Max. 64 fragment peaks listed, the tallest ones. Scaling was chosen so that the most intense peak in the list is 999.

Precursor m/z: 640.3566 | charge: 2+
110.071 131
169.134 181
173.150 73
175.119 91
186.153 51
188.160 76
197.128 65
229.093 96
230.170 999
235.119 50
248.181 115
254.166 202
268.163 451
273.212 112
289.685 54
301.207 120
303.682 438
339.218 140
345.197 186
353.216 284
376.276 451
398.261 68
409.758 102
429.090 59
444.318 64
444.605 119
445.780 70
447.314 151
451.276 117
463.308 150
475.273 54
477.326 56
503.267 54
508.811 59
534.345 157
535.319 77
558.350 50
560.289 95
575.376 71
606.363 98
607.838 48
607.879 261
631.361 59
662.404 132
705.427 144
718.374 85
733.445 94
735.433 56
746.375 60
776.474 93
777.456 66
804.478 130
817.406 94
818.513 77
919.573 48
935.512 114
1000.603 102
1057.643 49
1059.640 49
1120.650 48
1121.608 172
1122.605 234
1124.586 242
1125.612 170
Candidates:
#1 (+229.16)-DGTGWASK(+229.16), firm
Modifications: a TMT 6/10/11-plex tag on the N-terminus and a TMT 6/10/11-plex tag on K8
Calculated mass: 1278.6974 Da
Precursor error: +1.0 ppm
Cleavages seen: 6 of 7
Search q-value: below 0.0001
Stretches of unproven order: G2-T3
Peak labels: 230.170 = cleaved tag; 345.197 = b1; 376.276 = y1; 463.308 = y2; 475.273 = a3; 503.267 = b3; 534.345 = y3; 560.289 = b4; 718.374 = a5; 746.375 = b5; 817.406 = b6; 935.512 = y7

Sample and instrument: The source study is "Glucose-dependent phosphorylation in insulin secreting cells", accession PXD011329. Taxon: Rattus norvegicus. Sample details: strain: INS-1E; material: cell lysate; medium: Krebs-Ringer bicarbonate HEPES buffer; multiplexed conditions: high glucose 16.7 mM and low glucose 2.5 mM at 5, 30 and 60 min. Proteolysis was carried out with trypsin. The spectra were recorded on LTQ Orbitrap Elite.